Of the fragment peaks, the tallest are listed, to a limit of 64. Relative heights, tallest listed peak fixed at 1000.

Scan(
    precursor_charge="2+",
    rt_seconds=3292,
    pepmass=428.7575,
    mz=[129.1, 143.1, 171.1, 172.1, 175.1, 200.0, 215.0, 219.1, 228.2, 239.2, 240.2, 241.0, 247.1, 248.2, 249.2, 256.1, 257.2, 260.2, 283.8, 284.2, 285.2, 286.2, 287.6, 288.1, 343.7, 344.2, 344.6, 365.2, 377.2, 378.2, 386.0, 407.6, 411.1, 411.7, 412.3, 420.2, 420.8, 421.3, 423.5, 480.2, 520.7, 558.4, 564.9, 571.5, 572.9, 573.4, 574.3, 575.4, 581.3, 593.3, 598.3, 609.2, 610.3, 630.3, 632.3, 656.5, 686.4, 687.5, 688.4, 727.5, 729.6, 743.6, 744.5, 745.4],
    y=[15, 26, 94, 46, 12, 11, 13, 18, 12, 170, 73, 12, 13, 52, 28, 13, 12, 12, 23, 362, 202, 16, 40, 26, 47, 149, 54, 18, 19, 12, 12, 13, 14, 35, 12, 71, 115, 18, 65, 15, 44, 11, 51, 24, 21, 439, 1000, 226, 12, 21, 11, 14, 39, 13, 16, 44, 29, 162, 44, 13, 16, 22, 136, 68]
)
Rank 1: LGLPVETK
ID confidence: 98%
Molecular formula: C39H69N9O12 | Calculated monoisotopic mass: 855.5066 Da | Explained intensity: 26% | Backbone bonds with an ion: 4 of 7 | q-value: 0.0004 | Source protein: phosphoglucomutase (alpha-D-glucose-1,6-bisphosphate-dependent) (AB1Y20_004914, A0AB34J0L0) | Residues: 304-311 | Taxon: Prymnesium parvum | Order taken from the database: P4-E6, T7-K8
Explained peaks: y2+ (248.2); y5+ (573.4); y6+ (686.4); y6++ (344.2); y7+ (743.6); b2+ (171.1); b3+ (284.2); a2+ (143.1)

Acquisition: Organism(s): Prymnesium parvum. Conditions of this sample: strain: 12B1; material: lyophilized cell pellet; extract: tryptic peptides (urea/SDS lysate). The peptides result from digestion with trypsin. The spectra come from Orbitrap Fusion, and fragmentation was by CID. Fragment tolerance: 0.5 m/z.